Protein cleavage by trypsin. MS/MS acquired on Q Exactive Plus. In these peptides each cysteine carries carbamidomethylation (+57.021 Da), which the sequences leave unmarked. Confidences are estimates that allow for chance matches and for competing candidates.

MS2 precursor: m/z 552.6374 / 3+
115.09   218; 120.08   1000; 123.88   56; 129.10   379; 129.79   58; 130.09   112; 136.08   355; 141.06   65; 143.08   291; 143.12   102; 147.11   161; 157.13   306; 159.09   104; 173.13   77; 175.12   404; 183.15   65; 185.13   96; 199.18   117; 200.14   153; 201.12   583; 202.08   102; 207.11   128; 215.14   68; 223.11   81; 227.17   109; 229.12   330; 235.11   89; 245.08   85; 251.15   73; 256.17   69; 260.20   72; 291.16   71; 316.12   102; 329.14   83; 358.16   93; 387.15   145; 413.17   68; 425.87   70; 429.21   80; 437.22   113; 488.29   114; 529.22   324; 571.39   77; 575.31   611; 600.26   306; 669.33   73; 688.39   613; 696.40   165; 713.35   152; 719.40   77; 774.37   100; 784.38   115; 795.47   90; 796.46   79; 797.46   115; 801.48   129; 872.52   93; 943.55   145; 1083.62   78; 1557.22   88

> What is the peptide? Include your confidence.
1. AAADEAAIAAILSNNLK | 99%

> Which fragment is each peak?
a2 = 115.09, y1-H2O = 129.10, y1-NH3 = 130.09, b2 = 143.08, y1 = 147.11, y2 = 260.20, b4 = 329.14, AADE internal = 387.15, LSNN internal = 429.21, y4 = 488.29, b6 = 529.22, y5 = 575.31, b7 = 600.26, y6 = 688.39, b8 = 713.35, b9 = 784.38, y7 = 801.48, y8 = 872.52, y9 = 943.55

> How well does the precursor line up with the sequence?
The mass error is +0.8 ppm, as the calculated m/z is 552.6369.

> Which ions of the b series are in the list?
b2, b4, b6, b7, b8 and b9.

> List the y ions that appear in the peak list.
y1, y2, y4, y5, y6, y7, y8 and y9.